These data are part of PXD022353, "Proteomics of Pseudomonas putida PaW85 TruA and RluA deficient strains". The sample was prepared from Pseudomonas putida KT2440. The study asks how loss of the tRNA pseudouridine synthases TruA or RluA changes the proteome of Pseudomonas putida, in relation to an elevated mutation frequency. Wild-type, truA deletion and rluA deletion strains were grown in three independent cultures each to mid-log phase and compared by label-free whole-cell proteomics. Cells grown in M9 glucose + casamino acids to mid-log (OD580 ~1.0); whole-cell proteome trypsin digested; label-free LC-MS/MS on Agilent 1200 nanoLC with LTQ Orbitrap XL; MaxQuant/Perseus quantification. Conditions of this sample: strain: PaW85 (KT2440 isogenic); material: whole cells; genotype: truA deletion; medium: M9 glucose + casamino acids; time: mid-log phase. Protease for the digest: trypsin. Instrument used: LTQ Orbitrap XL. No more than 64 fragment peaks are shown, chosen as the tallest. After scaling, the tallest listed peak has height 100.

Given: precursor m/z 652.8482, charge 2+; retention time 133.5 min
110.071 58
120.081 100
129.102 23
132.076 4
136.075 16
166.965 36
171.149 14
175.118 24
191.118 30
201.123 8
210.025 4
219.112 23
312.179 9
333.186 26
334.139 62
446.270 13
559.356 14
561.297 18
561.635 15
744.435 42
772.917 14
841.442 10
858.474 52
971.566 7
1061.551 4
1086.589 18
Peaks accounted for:
120.081	F immonium
334.139	b3
858.474	y8
744.435	y7
191.118	a2
333.186	y3
175.118	y1
219.112	b2
1086.589	y10
559.356	y5
446.270	y4
841.442	y8-17
971.566	y9
Call: FADLNGQLIASR (secure, 99%)
Mods: none
Chemical formula: C57H93N17O18
Monoisotopic mass: 1303.6884 Da
Precursor mass error: -5.1 ppm
Bonds covered: 8 of 11
Source protein: Zinc finger/thioredoxin putative domain-containing protein (PP_4819, Q88DK6)
Organism: Pseudomonas putida
Observed mass: 1303.682 Da
Stretches of unproven order: F1-A2, G6-Q7, A10-S11